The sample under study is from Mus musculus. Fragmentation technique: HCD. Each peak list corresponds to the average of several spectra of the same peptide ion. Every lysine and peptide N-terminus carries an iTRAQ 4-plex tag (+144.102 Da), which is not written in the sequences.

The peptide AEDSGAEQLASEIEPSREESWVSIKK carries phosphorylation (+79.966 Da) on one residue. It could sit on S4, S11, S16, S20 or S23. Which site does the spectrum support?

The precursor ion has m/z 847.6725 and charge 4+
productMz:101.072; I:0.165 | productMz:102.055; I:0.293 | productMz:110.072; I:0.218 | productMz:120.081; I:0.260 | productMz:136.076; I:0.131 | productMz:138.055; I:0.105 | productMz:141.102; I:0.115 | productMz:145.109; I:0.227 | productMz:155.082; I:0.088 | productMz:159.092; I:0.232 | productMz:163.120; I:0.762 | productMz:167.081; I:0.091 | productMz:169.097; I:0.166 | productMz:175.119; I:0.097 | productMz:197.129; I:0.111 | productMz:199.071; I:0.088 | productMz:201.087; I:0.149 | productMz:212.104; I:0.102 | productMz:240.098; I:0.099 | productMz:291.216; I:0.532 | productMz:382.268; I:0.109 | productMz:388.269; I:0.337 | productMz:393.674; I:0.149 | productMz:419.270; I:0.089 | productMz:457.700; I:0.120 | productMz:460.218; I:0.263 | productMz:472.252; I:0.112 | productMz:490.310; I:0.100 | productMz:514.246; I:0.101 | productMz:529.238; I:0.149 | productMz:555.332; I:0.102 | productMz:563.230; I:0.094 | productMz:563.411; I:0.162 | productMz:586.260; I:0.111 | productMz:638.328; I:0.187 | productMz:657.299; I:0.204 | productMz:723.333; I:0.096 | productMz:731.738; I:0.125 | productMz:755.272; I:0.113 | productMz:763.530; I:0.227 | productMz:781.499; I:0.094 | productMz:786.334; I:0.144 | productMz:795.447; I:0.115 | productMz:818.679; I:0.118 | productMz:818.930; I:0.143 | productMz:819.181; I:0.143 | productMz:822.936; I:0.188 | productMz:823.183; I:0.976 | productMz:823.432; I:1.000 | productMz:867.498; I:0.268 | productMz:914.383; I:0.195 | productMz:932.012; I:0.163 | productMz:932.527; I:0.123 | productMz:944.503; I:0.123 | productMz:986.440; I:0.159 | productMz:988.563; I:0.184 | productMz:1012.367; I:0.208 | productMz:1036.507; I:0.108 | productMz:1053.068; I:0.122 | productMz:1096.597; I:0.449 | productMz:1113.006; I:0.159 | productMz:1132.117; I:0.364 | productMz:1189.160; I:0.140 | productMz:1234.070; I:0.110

There is a fit between b8 at 1012.367, y16++ at 1096.597 and y17++ at 1132.117 and S4, and none between b8 at 1012.367, y16++ at 1096.597 and y17++ at 1132.117 and S11. Putting the modification on S4 matches y12++ at 867.498, y16++ at 1096.597 and y17++ at 1132.117; putting it on S16 does not. ion(s): y12++ at 867.498, y16++ at 1096.597 and y17++ at 1132.117 | fits: S4 | does not fit: S20. The peptide is AEDS(+79.97)GAEQLASEIEPSREESWVSIKK, with the modification on S4.

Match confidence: 99%
Peak annotations: y1 = 291.216; y2 = 563.411; y4 = 763.530; y4++ = 382.268; y12++ = 867.498; y13++ = 932.012; y14++ = 988.563; y15++ = 1053.068; y16++ = 1096.597; y17++ = 1132.117; b3 = 460.218; b6 = 755.272; b8 = 1012.367; b4-H3PO4 = 529.238; b5-H3PO4 = 586.260; b6-H3PO4 = 657.299; b7-H3PO4 = 786.334; b8-H3PO4 = 914.383; precursor-H3PO4++++ = 823.183; int(AE) = 201.087; Q immonium = 101.072; E immonium = 102.055; W immonium = 159.092; tag ion = 145.109; precursor-H3PO4++++ 13C = 823.432; y13++ 13C = 932.527